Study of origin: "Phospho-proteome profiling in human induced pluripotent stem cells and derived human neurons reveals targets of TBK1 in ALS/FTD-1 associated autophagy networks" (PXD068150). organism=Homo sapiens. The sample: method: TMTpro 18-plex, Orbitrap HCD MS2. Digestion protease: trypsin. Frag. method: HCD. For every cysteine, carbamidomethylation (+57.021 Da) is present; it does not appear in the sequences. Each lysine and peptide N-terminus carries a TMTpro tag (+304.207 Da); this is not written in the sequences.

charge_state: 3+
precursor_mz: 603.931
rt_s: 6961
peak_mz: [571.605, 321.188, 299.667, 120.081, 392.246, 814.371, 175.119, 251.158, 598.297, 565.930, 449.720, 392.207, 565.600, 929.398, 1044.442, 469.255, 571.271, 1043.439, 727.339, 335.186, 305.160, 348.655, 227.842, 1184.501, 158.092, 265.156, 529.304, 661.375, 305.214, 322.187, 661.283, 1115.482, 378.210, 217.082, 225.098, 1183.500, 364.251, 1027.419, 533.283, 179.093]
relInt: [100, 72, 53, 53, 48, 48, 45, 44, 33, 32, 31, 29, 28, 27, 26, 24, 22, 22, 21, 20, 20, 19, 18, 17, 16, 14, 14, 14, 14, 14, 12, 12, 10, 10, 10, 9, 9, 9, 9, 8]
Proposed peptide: SHS[Phospho]ANDSEEFFR
How sure: 0.99
PTMs: phosphorylation on S3
Chemical formula: C68[13C]7H110N19[15N]2O29P
Calculated monoisotopic mass: 1808.7691 Da
Bonds covered: 11 of 11
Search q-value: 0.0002
Annotated peaks: 175.119 y1, 322.187 y2, 469.255 y3, 598.297 y4, 727.339 y5, 814.371 y6, 929.398 y7, 1043.439 y8, 392.246 b1, 529.304 b2, 265.156 b2^2+, 348.655 b3^2+, 158.092 y1-17, 305.160 y2-17, 1183.500 y10-98, 299.667 b3-98^2+, 335.186 b4-98^2+, 392.207 b5-98^2+, 449.720 b6-98^2+, 364.251 a1, 571.271 p-98^3+, 217.082 internal-SE, 120.081 immonium F, 305.214 cleaved tag, 1044.442 y8 isotope